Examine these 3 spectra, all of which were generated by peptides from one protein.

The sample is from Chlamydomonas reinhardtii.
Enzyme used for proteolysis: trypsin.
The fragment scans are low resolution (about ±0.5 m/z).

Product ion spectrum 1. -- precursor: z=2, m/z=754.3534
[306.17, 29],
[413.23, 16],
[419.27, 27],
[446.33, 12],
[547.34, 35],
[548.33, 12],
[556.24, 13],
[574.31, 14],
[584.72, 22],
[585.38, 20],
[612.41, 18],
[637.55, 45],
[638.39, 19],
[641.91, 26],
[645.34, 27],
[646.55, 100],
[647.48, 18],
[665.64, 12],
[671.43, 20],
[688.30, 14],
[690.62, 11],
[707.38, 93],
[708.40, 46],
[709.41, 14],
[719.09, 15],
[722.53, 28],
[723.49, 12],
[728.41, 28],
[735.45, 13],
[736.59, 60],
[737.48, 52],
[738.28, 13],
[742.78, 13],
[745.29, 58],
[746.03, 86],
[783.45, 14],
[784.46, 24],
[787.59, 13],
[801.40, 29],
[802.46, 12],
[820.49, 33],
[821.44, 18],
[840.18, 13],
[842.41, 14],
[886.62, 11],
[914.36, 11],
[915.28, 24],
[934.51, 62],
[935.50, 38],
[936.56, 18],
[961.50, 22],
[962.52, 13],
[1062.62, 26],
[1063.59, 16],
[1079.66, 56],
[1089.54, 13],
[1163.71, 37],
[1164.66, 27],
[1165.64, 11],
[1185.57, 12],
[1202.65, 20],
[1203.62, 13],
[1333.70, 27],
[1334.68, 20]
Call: SEQTQNLC[Carbamidomethyl]QLMR 99%
Ion assignments: y2 at 306.17, y3 at 419.27, b4 at 446.33, y4 at 547.34, y4 M+1 at 548.33, b5-H2O at 556.24, b5 at 574.31, y10++ at 646.55, b6 at 688.30, y5 at 707.38, y5 M+1 at 708.40, precursor-H2O++ at 745.29, b7-H2O at 783.45, b7-NH3 at 784.46, b7 at 801.40, b7 M+1 at 802.46, y6 at 820.49, y6 M+1 at 821.44, y7 at 934.51, y7 M+1 at 935.50, b8 at 961.50, b8 M+1 at 962.52, y8 at 1062.62, y8 M+1 at 1063.59, b9 at 1089.54, y9 at 1163.71, y9 M+1 at 1164.66, b10-NH3 at 1185.57, b10 at 1202.65, b10 M+1 at 1203.62, b11 at 1333.70, b11 M+1 at 1334.68

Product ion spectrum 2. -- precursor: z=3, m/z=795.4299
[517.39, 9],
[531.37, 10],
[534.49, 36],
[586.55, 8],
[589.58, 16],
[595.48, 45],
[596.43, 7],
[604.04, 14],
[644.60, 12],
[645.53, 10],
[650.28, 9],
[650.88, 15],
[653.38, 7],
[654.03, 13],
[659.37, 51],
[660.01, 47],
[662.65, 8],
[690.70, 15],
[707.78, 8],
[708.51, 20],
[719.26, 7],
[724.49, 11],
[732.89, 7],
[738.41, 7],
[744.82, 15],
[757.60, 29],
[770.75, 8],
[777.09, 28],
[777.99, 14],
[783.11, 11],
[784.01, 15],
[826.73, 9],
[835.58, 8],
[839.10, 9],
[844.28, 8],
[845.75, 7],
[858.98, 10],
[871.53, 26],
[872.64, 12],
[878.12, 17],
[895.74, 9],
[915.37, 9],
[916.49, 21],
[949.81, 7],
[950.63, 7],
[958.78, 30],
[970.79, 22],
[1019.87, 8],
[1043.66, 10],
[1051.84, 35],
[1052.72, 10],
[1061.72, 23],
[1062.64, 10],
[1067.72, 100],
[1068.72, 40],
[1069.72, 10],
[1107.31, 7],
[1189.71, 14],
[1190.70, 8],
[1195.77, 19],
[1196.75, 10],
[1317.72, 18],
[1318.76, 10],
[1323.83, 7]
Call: GPQWSAAHLLQQPVYLYLTAK 99%
Ion assignments: b10++ at 531.37, y9++ at 534.49, b11-H2O++ at 586.55, y10-H2O++ at 589.58, y5 at 595.48, y5 M+1 at 596.43, y11-H2O++ at 653.38, b12++ at 659.37, y11++ at 662.65, y6 at 708.51, y12++ at 719.26, b14++ at 757.60, b15++ at 839.10, y14++ at 844.28, y7 at 871.53, y7 M+1 at 872.64, b16++ at 895.74, y16++ at 915.37, y17-H2O++ at 949.81, y17++ at 958.78, y8 at 970.79, b10-H2O at 1043.66, y18++ at 1051.84, b10 at 1061.72, b10 M+1 at 1062.64, y9 at 1067.72, y9 M+1 at 1068.72, b11 at 1189.71, b11 M+1 at 1190.70, y10 at 1195.77, y10 M+1 at 1196.75, b12 at 1317.72, b12 M+1 at 1318.76, y11 at 1323.83

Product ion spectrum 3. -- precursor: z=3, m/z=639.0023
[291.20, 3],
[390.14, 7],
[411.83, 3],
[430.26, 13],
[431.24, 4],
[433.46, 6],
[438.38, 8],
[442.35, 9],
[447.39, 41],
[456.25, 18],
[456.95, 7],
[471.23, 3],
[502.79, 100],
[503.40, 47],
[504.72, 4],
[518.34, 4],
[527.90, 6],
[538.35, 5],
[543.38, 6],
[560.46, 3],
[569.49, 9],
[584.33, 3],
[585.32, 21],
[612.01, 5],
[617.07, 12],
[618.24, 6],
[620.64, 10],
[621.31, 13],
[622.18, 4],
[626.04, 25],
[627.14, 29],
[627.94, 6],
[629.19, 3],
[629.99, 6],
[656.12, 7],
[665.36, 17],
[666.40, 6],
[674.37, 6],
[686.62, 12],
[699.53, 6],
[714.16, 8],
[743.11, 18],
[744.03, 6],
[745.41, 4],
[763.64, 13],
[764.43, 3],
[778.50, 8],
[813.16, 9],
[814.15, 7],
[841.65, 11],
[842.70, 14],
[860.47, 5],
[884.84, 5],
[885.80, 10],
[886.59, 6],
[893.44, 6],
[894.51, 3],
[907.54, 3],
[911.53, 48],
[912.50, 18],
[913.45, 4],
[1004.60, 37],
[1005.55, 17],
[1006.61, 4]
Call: SGSGTVTHLAPELFQVGSK 99%
Ion assignments: y3 at 291.20, b10-H2O++ at 447.39, b10++ at 456.25, b6-H2O at 471.23, y9++ at 502.79, y5 at 518.34, y10++ at 538.35, b12++ at 569.49, b13-H2O++ at 617.07, b13++ at 626.04, y6 at 665.36, y6 M+1 at 666.40, y13++ at 714.16, y14++ or b15++ at 763.64, y7 at 778.50, b16++ at 813.16, b17++ at 841.65, y16++ at 842.70, y8 at 907.54, b10 at 911.53, b10 M+1 at 912.50, y9 at 1004.60, y9 M+1 at 1005.55

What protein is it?
Protein kinase domain-containing protein (CHLRE_16g664850v5, A0A2K3CTS3).

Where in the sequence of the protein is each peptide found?
GPQWSAAHLLQQPVYLYLTAK (201-221), SEQTQNLCQLMR (291-302), SGSGTVTHLAPELFQVGSK (770-788).

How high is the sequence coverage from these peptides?
Covered residues: 52/954 (5%).